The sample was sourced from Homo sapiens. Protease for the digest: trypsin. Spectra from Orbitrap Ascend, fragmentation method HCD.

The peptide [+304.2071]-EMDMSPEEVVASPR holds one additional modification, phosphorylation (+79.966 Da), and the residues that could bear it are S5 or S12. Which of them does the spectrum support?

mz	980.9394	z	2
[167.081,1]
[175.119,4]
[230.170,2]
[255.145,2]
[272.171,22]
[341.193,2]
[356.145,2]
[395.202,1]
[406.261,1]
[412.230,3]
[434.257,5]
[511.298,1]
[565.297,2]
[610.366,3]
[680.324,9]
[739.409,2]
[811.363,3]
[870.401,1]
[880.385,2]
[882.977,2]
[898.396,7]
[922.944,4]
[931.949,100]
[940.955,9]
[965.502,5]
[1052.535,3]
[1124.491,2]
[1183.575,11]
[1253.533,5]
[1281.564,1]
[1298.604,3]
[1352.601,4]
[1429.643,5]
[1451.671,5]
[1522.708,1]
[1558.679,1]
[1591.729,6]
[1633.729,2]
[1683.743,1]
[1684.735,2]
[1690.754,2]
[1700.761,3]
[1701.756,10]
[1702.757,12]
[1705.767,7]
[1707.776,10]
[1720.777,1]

Answer: S12 ([+304.2071]-EMDMSPEEVVAS[+79.9663]PR). S12 fits b5 at 898.396, b8 at 1253.533 and b10 at 1451.671; the alternative, S5, fails to.

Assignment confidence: confident
Annotated peaks: 175.119 (y1), 272.171 (y2), 1281.564 (y11), 434.257 (b1), 565.297 (b2), 680.324 (b3), 811.363 (b4), 898.396 (b5), 1124.491 (b7), 1253.533 (b8), 1352.601 (b9), 1451.671 (b10), 1522.708 (b11), 255.145 (y2-NH3), 341.193 (y3-H3PO4), 412.230 (y4-H3PO4), 511.298 (y5-H3PO4), 610.366 (y6-H3PO4), 739.409 (y7-H3PO4), 965.502 (y9-H3PO4), 1052.535 (y10-H3PO4), 1183.575 (y11-H3PO4), 1298.604 (y12-H3PO4), 1429.643 (y13-H3PO4), 880.385 (b5-H2O), 1591.729 (b12-H3PO4), 406.261 (a1), 870.401 (a5), 931.949 (precursor-H3PO4++), 356.145 (int. PEE)